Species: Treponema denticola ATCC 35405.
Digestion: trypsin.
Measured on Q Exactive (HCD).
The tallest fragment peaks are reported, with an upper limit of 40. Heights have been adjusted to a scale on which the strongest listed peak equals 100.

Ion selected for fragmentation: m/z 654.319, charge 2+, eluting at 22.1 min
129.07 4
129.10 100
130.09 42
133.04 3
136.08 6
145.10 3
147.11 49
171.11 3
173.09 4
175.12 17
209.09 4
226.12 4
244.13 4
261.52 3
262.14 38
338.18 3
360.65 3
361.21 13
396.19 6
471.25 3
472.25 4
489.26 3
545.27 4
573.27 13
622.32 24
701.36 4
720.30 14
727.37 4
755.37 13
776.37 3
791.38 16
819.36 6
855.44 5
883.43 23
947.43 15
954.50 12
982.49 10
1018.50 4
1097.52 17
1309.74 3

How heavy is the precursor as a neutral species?
Subtract 1.00728 from the m/z and multiply the result by 2: 1306.623 Da.

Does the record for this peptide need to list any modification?
Yes, this peptide carries oxidation on M6.

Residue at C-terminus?
It is lysine (K).

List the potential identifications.
ATERDM(+15.99)VQVDK
ID confidence: firm

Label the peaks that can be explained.
129.10 y1-H2O | 147.11 y1 | 130.09 y1-NH3 | 262.14 y2 | 622.32 precursor-CH4SO²⁺ | 883.43 b8-CH4SO | 1097.52 b10-CH4SO | 791.38 a7 | 947.43 b8 | 720.30 b6 | 755.37 b7-CH4SO | 573.27 b5 | 361.21 y3 | 982.49 b9-CH4SO | 819.36 b7 | 472.25 y4-NH3 | 173.09 b2 | 545.27 a5 | 244.13 y2-H2O | 145.10 a2 | 489.26 y4 | 471.25 y4-H2O | 360.65 b6²⁺

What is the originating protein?
HAMP domain protein (TDE_2115, Q73KV2), residues 1464 to 1474.

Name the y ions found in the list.
y1, y2, y3 and y4.

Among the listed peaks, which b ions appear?
b2, b5, b6, b7 and b8.